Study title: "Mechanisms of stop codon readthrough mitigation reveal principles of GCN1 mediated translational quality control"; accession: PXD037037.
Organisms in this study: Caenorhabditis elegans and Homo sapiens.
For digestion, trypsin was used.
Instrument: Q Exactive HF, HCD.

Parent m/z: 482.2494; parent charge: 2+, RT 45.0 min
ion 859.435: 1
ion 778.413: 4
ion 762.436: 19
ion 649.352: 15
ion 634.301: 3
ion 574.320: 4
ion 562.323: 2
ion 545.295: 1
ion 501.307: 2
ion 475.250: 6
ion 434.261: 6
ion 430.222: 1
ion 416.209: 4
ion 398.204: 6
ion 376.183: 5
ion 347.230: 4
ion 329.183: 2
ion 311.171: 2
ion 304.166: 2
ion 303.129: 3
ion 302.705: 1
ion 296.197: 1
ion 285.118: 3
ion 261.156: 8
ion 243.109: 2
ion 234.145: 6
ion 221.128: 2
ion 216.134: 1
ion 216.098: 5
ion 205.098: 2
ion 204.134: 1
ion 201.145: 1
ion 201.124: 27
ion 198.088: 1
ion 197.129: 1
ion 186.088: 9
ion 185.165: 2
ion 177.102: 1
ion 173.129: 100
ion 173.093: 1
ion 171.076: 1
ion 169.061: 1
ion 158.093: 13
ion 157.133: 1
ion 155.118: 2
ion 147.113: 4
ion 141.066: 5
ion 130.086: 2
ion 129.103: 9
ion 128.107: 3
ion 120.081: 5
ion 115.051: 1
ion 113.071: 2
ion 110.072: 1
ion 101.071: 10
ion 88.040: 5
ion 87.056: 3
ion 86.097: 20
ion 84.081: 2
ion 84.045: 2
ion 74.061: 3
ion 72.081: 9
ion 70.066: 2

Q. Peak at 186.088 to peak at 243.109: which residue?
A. Gap: 57.021 | Match: glycine (G) | Residue mass: 57.021

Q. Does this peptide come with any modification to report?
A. No modification to report.

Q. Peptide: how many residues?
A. Residue count: 10.

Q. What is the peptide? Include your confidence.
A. NAGFVVDGGK
Assignment confidence: 0.99

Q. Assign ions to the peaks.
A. immonium V 72.081 | immonium K-NH3 84.081 | a1 87.056 | immonium D 88.040 | immonium F 120.081 | y1-H2O 129.103 | y1-NH3 130.086 | y1 147.113 | a2 158.093 | b2-NH3 169.061 | b2 186.088 | y2 204.134 | b3 243.109 | y3 261.156 | int. GFV 304.166 | y4 376.183 | y5 475.250 | y6 574.320 | y8 778.413

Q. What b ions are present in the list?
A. b2 and b3.

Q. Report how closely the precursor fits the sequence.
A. m/z (calc) = 482.2483; error = +2.2 ppm.

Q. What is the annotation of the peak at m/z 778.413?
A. You are looking at y8 at m/z 778.413, which corresponds to the last 8 residues (GFVVDGGK), charge 1+.